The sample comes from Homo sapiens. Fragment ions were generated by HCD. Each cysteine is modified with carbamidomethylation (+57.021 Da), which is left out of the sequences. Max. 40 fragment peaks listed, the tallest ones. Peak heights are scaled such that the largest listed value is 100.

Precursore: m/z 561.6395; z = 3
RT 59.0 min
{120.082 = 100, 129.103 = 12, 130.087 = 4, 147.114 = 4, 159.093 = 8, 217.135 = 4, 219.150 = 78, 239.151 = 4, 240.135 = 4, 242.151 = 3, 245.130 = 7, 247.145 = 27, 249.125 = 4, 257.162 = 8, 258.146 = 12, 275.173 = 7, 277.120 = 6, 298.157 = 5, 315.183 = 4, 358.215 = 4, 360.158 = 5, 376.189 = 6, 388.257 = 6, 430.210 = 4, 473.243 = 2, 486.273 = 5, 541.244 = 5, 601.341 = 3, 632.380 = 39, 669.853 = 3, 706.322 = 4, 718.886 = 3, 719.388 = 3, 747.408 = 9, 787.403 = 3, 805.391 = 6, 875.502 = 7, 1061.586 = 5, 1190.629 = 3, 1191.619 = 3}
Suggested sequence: FVVFEWKDPFIQK
Probability: 99%
Molecular formula: C85H119N17O19
Matched intensity: 91%
Cleavages seen: 9 of 12
Measured neutral mass: 1681.897 Da
Fragment assignments: y1 (147.11); y2 (275.17); y3 (388.26); y5 (632.38); y6 (747.41); y7 (875.50); y8 (1061.59); y9 (1190.63); y11++ (718.89); b2 (247.15); y1-H2O (129.10); y1-NH3 (130.09); y2-H2O (257.16); y2-NH3 (258.15); a2 (219.15); internal-PF-CO (217.14); internal-IQ (242.15); internal-PF (245.13); internal-FE-CO (249.13); internal-FE (277.12); internal-WK (315.18); internal-PFI (358.22); internal-DPF (360.16); internal-VFE (376.19); internal-WKD (430.21); internal-DPFI (473.24); internal-PFIQ (486.27); Imm-F (120.08); Imm-W (159.09); y11++ isotope (719.39)